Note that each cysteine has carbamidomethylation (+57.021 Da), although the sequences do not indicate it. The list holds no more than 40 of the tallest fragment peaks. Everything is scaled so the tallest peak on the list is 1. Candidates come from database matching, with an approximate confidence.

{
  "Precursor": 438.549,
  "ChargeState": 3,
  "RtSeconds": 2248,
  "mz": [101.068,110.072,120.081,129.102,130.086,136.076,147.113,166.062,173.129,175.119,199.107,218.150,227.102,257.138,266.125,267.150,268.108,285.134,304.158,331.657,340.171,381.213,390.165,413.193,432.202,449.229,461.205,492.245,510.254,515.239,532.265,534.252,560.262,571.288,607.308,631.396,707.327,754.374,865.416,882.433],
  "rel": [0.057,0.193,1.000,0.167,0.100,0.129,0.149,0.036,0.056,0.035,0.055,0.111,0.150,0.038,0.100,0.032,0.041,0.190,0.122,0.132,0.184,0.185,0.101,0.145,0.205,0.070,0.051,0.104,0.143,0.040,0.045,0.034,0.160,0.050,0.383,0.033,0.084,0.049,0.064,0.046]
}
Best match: FFHQFPEYAK
Match confidence: 0.95
Formula: C66H84N14O15
Calculated monoisotopic mass: 1312.6241 Da
Explained intensity: 85%
Cleavages seen: 7 of 9
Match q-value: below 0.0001
Protein match: Carboxypeptidase (SMACR_01911, A0A8S8ZX07)
Protein positions: 260-269
Fragment ions: imm H (110.072); imm F (120.081); y1-H2O (129.102); y1-NH3 (130.086); imm Y (136.076); y1 (147.113); int. PE-CO (199.107); y2 (218.150); int. PE (227.102); int. FH-CO (257.138); int. HQ (266.125); a2 (267.150); int. FH (285.134); y5^2 (304.158); y3 (381.213); int. PEY (390.165); int. FHQ (413.193); b3 (432.202); int. PEYA (461.205); y4-H2O (492.245); y4 (510.254); a4 (532.265); b4 (560.262); y5 (607.308); b5 (707.327); y6 (754.374); y7-NH3 (865.416); y7 (882.433)

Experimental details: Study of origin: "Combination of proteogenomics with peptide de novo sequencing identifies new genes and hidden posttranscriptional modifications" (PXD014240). Biological source: Sordaria macrospora. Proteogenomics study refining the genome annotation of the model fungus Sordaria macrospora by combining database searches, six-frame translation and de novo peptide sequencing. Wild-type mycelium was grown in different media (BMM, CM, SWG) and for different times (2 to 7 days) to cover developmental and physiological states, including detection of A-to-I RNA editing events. Recorded for this sample: strain: R19027 (wild type); genotype: wild type; genome: PRJNA391581; material: mycelium; time: 7 days; medium: BMM liquid medium; method: trypsin digestion, pH 8. Proteins were digested with trypsin.